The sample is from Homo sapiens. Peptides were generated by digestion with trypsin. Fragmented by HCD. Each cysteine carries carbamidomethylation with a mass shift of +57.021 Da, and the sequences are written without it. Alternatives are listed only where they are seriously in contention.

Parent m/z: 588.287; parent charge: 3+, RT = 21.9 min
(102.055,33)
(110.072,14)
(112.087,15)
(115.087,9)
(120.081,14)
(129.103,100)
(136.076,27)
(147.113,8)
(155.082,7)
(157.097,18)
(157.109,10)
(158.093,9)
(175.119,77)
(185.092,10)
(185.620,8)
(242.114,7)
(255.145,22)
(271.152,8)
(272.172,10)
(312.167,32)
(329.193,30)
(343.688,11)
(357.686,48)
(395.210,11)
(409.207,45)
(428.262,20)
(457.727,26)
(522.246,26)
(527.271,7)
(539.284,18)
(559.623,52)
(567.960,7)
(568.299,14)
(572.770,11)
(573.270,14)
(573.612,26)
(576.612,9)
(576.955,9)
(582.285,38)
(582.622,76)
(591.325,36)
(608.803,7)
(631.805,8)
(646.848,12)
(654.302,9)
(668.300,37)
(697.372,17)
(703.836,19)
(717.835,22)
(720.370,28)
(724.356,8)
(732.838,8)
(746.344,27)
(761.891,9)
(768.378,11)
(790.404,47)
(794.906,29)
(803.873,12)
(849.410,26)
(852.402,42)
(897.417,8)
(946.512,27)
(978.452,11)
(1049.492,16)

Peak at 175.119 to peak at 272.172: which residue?
Gap of 97.053 observed, consistent with residue mass 97.053 for proline (P).

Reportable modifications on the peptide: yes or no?
No modification to report.

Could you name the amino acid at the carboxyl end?
R (arginine).

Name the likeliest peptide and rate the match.
RGRGTGEAEEEYVGPR
Posterior probability: 99%

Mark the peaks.
y1 +R at 175.119, y2 +P at 272.172, y3 +G at 329.193, y4 +V at 428.262, y5 +Y at 591.325, y6 +E at 720.370, y7 +E at 849.410, y8 +E at 978.452, y9 +A at 1049.492, y15^2 at 803.873, b3^2 +RGR at 185.620, b7^2 at 357.686, b9^2 +AE at 457.727, b10^2 +E at 522.246, b12^2 +EY at 668.300, b13^2 +V at 717.835, b14^2 +G at 746.344, y1-H2O at 157.109, y1-NH3 at 158.093, y2-NH3 at 255.145, y3-NH3 at 312.167, b6-NH3 at 568.299, b8-NH3 at 768.378, b9-NH3 at 897.417, p-H2O^3 at 582.285, VG-CO internal at 129.103, GP internal at 155.082, VG internal at 157.097, GRG internal at 271.152, immonium E at 102.055, immonium R-NH3 at 112.087, immonium Y at 136.076, p-H2O^3 M+1 at 582.622

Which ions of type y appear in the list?
y1, y2, y3, y4, y5, y6, y7, y8, y9 and y15.